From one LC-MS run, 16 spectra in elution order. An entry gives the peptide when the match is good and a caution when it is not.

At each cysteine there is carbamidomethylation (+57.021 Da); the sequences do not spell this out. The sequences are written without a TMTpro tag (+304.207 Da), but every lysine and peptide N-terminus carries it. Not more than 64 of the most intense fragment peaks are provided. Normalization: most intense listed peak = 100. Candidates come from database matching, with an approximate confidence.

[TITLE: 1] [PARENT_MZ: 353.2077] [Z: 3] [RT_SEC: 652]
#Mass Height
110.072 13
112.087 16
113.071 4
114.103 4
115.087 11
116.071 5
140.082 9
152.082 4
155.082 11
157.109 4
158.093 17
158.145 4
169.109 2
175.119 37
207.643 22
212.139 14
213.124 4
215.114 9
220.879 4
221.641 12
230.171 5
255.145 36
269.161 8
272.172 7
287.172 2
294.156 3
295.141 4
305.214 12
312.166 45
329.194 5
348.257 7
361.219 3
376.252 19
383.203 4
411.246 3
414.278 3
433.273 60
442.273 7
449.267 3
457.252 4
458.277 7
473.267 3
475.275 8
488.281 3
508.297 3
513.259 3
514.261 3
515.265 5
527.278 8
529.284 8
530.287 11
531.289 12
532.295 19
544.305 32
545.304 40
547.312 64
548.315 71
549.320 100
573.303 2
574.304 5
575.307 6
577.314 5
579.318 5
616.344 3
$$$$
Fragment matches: 110.07: imm. H, 112.09: imm. R-NH3, 157.11: y1-H2O, 158.09: y1-NH3, 175.12: y1, 221.64: b1 2+, 305.21: whole tag, 361.22: y3, 414.28: a1, 442.27: b1, 458.28: y4, 545.30: y5, 616.34: y6
Candidate peptides:
#1 HASPSVR (prob. 0.75)
#2 anything else (prob. 0.25)

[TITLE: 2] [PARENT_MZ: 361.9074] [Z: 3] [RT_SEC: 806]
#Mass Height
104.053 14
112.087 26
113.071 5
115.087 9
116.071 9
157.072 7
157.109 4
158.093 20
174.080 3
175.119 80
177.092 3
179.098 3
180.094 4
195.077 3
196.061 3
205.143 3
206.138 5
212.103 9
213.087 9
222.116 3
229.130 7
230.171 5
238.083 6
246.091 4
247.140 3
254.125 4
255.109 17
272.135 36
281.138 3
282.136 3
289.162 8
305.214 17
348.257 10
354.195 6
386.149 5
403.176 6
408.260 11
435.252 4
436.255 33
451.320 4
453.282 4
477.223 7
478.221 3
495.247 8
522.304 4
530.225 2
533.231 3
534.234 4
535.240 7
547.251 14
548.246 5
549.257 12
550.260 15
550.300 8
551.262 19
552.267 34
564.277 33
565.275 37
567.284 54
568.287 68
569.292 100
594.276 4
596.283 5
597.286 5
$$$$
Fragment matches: none
Candidate peptides: no reliable match

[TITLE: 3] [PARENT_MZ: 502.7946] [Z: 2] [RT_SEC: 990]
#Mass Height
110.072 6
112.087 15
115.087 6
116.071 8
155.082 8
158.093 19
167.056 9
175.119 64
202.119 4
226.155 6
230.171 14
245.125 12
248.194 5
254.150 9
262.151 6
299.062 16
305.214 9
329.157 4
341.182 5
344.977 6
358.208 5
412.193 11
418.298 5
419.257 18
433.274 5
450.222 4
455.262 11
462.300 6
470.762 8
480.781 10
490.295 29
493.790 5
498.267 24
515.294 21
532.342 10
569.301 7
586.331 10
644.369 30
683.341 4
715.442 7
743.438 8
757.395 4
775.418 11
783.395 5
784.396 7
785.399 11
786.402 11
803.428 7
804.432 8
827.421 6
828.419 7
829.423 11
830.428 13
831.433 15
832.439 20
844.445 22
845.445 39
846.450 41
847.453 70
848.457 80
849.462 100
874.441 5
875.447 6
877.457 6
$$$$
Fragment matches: 112.09: imm. R-NH3, 158.09: y1-NH3, 175.12: y1, 245.13: y2-NH3, 254.15: int PGV, 262.15: y2, 305.21: whole tag, 341.18: int PGVS, 419.26: b1, 462.30: a2, 490.30: b2, 493.79: p-H2O 2+, 498.27: y5-NH3, 515.29: y5, 569.30: y6-NH3, 586.33: y6, 644.37: b4, 715.44: a5, 743.44: b5
Candidate peptides:
#1 NAPGVSR (prob. 0.65)
#2 anything else (prob. 0.35)

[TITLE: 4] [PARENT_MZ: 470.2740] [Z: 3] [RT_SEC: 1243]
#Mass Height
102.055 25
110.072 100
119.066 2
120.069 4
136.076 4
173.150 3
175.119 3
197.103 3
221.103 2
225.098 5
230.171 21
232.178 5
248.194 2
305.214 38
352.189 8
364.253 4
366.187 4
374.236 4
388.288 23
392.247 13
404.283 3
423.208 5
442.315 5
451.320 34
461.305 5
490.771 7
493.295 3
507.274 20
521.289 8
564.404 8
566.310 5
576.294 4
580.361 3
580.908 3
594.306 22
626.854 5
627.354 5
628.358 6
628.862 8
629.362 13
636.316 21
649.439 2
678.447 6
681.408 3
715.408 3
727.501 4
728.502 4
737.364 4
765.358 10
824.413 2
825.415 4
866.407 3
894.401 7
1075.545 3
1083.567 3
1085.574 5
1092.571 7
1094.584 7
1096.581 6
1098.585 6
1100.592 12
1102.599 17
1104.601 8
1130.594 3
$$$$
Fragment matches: 110.07: imm. H, 305.21: whole tag, 364.25: a1, 366.19: b4 2+, 392.25: b1, 423.21: b5 2+, 451.32: y1, 507.27: b2, 564.40: y2, 566.31: a3, 576.29: b3-H2O, 594.31: b3, 678.45: y3
Candidate peptides:
#1 SDSHNLK (prob. 0.90)
Modifications: only the fixed ones
Monoisotopic mass: 1407.7967 Da
Mass error: +2.4 ppm
Order not shown by the fragments: none

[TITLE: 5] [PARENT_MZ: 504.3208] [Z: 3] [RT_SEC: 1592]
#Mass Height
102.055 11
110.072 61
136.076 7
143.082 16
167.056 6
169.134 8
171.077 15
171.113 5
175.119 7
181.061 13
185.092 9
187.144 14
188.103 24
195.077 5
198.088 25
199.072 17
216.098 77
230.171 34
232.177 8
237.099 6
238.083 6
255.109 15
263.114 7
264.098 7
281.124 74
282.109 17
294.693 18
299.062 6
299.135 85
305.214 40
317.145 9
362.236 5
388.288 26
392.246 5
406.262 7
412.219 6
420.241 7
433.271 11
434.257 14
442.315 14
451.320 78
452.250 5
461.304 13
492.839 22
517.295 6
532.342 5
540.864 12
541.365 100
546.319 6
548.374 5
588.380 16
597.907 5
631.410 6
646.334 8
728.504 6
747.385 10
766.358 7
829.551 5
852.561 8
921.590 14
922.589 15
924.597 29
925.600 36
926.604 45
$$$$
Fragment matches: none
Candidate peptides: no reliable match

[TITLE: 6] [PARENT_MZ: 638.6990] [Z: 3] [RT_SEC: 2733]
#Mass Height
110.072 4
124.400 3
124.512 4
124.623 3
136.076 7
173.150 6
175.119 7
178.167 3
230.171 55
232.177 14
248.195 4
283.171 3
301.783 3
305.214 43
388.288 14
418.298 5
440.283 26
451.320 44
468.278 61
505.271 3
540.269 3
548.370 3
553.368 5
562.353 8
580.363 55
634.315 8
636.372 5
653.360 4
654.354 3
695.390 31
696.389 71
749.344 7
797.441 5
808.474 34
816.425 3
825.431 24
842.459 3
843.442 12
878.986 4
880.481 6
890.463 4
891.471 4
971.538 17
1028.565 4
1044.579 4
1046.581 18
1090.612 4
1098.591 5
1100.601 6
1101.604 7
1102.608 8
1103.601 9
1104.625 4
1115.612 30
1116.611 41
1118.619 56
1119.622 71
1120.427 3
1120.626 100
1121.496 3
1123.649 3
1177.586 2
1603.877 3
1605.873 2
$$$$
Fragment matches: 175.12: y1, 305.21: whole tag, 505.27: y5, 634.32: y6, 749.34: y7, 1177.59: y11
Candidate peptides:
#1 KSLLDDEAASTR (prob. 0.65)
#2 anything else (prob. 0.35)

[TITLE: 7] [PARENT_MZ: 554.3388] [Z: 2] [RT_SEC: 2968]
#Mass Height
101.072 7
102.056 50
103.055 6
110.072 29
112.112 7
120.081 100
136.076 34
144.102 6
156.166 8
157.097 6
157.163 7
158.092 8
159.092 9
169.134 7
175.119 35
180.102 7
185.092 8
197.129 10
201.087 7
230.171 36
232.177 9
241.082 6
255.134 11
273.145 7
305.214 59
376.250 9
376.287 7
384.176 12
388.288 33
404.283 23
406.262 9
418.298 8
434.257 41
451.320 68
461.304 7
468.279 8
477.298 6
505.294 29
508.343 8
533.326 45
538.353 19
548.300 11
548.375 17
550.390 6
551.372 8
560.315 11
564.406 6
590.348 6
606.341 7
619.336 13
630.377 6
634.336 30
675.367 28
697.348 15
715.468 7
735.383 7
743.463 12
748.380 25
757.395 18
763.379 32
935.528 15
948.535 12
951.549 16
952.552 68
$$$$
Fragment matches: none
Candidate peptides: no peptide assigned

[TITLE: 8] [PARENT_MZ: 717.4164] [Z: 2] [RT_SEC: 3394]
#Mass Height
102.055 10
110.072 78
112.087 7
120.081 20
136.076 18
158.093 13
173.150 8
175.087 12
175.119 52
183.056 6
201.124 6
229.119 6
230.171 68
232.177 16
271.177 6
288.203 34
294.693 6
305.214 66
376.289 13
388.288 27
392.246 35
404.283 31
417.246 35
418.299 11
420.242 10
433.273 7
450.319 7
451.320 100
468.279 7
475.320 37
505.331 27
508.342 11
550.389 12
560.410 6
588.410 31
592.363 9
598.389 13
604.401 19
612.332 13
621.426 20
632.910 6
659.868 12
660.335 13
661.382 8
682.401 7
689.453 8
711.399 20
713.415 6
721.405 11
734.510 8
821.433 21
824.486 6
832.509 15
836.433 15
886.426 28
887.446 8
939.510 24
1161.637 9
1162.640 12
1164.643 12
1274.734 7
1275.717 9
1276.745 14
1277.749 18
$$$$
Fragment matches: 102.06: imm. E, 120.08: imm. F, 305.21: whole tag, 392.25: b1, 451.32: y1, 592.36: b3, 598.39: y2, 713.42: y3, 721.41: b4, 836.43: b5
Candidate peptides:
#1 SSLEDFK (prob. 0.65)
#2 anything else (prob. 0.35)

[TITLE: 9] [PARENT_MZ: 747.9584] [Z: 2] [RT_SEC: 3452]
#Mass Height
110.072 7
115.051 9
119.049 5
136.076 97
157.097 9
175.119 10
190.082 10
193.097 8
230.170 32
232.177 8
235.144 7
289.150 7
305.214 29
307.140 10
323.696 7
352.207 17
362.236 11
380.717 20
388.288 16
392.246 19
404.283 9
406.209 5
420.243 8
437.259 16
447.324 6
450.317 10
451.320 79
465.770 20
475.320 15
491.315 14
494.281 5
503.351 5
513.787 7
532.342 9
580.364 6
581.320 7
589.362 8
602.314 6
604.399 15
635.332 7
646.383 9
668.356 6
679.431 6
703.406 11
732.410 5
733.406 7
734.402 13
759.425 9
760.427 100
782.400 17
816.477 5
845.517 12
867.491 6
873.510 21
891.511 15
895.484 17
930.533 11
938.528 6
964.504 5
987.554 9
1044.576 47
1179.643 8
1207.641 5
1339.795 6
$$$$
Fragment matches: 305.21: whole tag, 392.25: b1, 451.32: y1, 491.32: b2, 580.36: y2, 604.40: b3, 679.43: y3, 816.48: b5, 891.51: y5
Candidate peptides:
#1 SVLPDVEK (prob. 0.85)
#2 anything else (prob. 0.15)
Modifications: only the fixed ones
Monoisotopic mass: 1493.8950 Da
Mass error: +4.8 ppm
Order not shown by the fragments: P4-D5

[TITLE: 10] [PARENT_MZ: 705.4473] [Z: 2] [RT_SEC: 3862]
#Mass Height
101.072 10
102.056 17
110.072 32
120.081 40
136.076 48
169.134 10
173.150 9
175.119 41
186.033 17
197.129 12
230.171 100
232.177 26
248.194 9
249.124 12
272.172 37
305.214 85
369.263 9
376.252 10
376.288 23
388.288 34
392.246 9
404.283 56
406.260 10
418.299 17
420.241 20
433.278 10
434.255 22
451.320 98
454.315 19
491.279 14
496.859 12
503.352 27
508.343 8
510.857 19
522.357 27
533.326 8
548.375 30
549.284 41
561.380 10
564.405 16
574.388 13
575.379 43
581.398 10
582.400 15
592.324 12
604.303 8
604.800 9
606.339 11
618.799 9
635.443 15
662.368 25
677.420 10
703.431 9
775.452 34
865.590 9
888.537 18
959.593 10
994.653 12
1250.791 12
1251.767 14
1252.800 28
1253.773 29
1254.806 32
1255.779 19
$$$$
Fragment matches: 102.06: imm. E, 305.21: whole tag, 392.25: a1, 420.24: b1, 451.32: y1, 522.36: y2, 549.28: b2, 635.44: y3, 662.37: b3, 775.45: b4, 888.54: b5
Candidate peptides:
#1 DELLIAK (prob. 0.55)
#2 VEELLAK (prob. 0.15)
#3 anything else (prob. 0.30)
More than one peptide fits the precursor and some of the fragments.

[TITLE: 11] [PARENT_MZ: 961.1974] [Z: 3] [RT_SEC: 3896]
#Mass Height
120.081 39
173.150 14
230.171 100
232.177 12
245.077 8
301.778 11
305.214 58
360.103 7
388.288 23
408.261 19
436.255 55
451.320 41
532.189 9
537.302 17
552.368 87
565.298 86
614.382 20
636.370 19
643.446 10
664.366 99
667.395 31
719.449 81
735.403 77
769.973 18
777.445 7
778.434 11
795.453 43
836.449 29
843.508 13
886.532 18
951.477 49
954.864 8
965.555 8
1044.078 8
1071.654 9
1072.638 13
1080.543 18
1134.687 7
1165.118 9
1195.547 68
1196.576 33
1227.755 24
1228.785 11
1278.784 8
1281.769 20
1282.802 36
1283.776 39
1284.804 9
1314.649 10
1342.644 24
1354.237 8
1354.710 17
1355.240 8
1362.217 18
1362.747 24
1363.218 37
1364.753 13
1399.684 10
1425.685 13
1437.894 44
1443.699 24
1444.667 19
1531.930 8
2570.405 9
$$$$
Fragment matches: none
Candidate peptides: no confident match
Some peaks fit a peptide that may have been co-isolated: MEVATDEDFTPIKQDTK/3 at m/z 960.85, with 451.32: y1, 552.37: y2, 565.30: b2, 664.37: b3, 667.40: y3, 735.40: b4, 795.45: y4, 836.45: b5, 951.48: b6, 1195.55: b8, 1227.76: y5, 1437.89: y7

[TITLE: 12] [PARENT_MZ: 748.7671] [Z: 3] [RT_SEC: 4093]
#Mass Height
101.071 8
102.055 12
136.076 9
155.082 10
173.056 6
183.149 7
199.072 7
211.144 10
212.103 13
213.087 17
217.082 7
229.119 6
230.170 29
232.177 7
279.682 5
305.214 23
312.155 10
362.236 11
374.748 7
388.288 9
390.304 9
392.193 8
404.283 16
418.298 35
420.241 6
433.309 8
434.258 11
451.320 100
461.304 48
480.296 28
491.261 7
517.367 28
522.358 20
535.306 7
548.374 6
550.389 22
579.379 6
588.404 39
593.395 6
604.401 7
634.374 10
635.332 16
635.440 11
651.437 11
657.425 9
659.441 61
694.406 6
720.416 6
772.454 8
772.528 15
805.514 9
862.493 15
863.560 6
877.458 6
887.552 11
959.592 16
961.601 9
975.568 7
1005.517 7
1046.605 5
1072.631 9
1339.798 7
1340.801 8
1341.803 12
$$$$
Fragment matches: none
Candidate peptides: no confident match

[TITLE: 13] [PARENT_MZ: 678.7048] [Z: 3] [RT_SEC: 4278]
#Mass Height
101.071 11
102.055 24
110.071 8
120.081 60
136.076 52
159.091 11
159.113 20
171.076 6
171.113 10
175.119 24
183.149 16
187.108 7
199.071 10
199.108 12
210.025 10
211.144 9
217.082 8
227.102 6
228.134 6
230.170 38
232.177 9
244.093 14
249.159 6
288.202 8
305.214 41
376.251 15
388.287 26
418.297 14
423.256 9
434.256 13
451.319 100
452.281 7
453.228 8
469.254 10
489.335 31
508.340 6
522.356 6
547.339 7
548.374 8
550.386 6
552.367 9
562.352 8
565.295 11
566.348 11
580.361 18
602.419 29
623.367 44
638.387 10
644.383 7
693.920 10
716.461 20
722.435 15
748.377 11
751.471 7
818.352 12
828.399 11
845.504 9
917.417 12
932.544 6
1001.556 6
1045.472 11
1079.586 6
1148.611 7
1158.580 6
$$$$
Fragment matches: none
Candidate peptides: unknown

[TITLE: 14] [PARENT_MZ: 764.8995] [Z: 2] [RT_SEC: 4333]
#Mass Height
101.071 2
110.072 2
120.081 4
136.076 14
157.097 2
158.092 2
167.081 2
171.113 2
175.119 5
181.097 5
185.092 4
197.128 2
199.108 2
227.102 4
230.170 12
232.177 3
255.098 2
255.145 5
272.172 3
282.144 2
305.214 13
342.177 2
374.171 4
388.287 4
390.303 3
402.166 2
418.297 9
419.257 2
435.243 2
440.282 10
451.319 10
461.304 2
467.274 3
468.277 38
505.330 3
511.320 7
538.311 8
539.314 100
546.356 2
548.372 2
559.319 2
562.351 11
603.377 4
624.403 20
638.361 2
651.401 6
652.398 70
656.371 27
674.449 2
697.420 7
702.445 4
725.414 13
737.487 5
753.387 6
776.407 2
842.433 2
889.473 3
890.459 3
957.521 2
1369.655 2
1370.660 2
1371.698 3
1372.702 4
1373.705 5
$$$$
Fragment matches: none
Candidate peptides: no confident match

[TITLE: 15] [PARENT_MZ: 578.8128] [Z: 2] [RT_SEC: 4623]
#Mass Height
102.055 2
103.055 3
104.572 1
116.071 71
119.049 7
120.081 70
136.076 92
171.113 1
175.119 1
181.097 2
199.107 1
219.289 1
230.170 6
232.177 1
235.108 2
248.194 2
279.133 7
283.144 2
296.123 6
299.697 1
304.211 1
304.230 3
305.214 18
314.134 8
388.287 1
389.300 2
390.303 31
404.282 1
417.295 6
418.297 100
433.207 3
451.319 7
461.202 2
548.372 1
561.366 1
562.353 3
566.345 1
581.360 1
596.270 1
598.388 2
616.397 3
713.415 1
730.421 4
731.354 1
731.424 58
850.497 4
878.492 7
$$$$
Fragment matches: 116.07: y1, 120.08: imm. F, 136.08: imm. Y, 171.11: int PT-CO, 181.10: int PT-H2O, 199.11: int PT, 279.13: y2, 296.12: int PTD-H2O, 305.21: whole tag, 314.13: int PTD, 390.30: a1, 418.30: b1, 461.20: int PTDF, 598.39: b3-H2O, 616.40: b3, 713.42: b4-H2O, 731.42: b4, 850.50: a5, 878.49: b5
Candidate peptides:
#1 IPTDFYP (prob. 0.60)
#2 anything else (prob. 0.40)

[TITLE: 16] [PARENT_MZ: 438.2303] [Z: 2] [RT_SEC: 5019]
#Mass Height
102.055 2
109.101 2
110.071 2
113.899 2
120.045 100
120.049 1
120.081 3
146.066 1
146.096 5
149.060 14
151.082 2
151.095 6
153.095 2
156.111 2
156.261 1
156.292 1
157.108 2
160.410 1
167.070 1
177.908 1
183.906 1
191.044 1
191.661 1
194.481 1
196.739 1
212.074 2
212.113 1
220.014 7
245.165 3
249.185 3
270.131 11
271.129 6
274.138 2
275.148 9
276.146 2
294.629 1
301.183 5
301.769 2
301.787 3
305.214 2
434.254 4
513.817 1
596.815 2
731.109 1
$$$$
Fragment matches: none
Candidate peptides: not identified

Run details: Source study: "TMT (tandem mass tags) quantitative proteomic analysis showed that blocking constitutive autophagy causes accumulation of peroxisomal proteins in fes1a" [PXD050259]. Sampled organism(s): Arabidopsis thaliana. The protein sample was treated with trypsin for digestion. The fragmentation method was HCD, and the measurements were made on Q Exactive HF.